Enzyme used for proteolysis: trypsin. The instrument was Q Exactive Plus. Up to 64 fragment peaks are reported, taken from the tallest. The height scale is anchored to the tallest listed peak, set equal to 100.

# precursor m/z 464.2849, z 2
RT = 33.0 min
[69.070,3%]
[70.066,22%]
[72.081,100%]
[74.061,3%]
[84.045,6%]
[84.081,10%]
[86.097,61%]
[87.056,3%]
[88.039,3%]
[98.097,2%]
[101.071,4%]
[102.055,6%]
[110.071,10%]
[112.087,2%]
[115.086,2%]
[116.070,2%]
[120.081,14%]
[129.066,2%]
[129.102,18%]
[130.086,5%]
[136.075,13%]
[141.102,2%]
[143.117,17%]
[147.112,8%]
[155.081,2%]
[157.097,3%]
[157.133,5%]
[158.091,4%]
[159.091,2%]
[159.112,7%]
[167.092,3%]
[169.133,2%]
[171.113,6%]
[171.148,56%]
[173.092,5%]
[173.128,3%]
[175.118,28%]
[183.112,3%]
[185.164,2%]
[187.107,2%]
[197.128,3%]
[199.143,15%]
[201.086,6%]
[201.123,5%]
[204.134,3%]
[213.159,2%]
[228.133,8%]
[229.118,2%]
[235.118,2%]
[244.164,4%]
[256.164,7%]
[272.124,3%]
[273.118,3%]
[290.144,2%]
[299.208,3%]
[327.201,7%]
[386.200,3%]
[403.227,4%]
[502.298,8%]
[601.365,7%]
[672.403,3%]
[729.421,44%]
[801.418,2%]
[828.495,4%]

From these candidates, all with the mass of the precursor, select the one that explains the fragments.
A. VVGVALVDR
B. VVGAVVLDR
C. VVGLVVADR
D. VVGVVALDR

B fits best.

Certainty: confident
Fragment assignments: 72.08: imm(V); 86.10: imm(L/I); 171.15: a2; 729.42: y7; 175.12: y1; 129.10: int. VG-CO; 143.12: int. AV-CO; 199.14: b2; 228.13: int. VGA; 502.30: y4; 601.37: y5; 256.16: b3; 327.20: b4; 171.11: int. AV; 201.12: int. LD-CO; 158.09: y1-NH3; 403.23: y3; 828.50: y8; 101.07: int. GA-CO; 299.21: a4; 386.20: y3-NH3; 157.10: int. VG; 88.04: imm(D); 672.40: y6; 273.12: y2-NH3; 129.07: int. GA; 112.09: imm(R-NH3); 185.16: int. VL-CO; 229.12: int. LD; 213.16: int. VL; 290.14: y2